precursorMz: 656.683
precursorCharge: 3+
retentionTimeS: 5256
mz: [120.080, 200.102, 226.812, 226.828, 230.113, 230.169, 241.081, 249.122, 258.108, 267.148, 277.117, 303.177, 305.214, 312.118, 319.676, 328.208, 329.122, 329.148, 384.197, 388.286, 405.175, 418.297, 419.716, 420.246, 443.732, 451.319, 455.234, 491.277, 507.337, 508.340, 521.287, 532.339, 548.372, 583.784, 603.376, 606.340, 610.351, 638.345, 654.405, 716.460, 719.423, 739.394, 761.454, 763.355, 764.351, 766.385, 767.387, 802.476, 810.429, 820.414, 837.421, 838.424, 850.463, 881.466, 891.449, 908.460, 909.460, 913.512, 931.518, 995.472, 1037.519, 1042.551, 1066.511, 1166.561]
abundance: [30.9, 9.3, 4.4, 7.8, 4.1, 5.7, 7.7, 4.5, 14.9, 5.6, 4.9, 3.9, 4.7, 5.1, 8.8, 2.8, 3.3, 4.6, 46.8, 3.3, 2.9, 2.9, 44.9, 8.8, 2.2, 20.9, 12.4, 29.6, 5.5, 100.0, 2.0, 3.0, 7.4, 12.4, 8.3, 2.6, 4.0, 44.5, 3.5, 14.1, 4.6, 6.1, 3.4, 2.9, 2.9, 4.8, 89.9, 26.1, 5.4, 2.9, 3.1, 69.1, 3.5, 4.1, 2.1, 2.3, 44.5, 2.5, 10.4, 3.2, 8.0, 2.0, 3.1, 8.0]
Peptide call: (+304.21)-DAFEAAQEFFGK(+304.21)
How sure: 0.99
Modified residues: a TMTpro tag on the N-terminus and a TMTpro tag on K12
Formula: C79[13C]14H136N16[15N]4O26
Bonds covered: 10 of 11
Protein: Uncharacterized protein (Bd0635, Q6MQ49)
Protein's organism: Bdellovibrio bacteriovorus
Fragment matches: 508.340: y2+, 767.387: b4+, 838.424: b5+, 638.345: b3+, 909.460: b6+, 120.080: immonium F, 491.277: b2+, 802.476: y4+, 451.319: y1+, 258.108: int. QE, 931.518: y5+, 200.102: int. AQ, 1166.561: b8+, 1037.519: b7+, 739.394: a4+, 810.429: a5+, 277.117: int. FE, 766.385: y11-NH3++, 305.214: whole tag, 249.122: int. FE-CO, 230.113: int. QE-CO, 881.466: a6+, 610.351: a3+, 405.175: int. QEF, 820.414: b5-H2O+, 328.208: y3++, 913.512: y5-H2O+, 891.449: b6-H2O+, 521.287: y6-H2O++, 1042.551: y6-NH3+

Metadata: In terms of species, the sample is from Bdellovibrio bacteriovorus HD100. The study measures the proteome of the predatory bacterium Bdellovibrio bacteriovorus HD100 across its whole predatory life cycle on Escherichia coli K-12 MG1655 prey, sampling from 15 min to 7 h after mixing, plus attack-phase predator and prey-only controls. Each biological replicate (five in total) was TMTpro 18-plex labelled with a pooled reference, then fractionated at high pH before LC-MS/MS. Conditions of this sample: strain: HD100 and K-12 MG1655; material: cell pellet; genotype: wild type; medium: Ca/HEPES buffer. The enzyme used for digestion was trypsin. Data acquired on Orbitrap Fusion Lumos.